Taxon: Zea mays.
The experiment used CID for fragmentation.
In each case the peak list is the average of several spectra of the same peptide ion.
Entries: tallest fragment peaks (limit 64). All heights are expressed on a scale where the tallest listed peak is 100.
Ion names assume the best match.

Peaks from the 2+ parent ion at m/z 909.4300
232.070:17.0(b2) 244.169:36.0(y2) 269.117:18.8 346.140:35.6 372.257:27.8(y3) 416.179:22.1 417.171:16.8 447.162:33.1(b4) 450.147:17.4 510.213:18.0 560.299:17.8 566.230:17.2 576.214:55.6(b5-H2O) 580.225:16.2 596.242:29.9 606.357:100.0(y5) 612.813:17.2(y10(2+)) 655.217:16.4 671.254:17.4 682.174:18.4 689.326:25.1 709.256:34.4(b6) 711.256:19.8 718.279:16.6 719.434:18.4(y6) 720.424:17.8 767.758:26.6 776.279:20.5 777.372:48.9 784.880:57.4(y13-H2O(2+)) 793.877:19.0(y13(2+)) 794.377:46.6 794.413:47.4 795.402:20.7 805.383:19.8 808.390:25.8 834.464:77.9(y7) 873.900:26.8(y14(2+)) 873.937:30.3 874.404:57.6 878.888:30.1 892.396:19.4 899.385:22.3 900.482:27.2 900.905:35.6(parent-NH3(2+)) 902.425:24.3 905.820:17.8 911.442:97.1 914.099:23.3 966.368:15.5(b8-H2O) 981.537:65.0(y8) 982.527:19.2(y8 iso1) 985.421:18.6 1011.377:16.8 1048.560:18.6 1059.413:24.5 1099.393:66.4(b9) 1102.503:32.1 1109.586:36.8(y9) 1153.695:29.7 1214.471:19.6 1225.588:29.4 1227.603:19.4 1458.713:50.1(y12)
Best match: AC[+57.0215]QSFDQFDISFKPK (confidence 99%)
Molecular formula: C82H120N20O25S; Intensity explained: 41%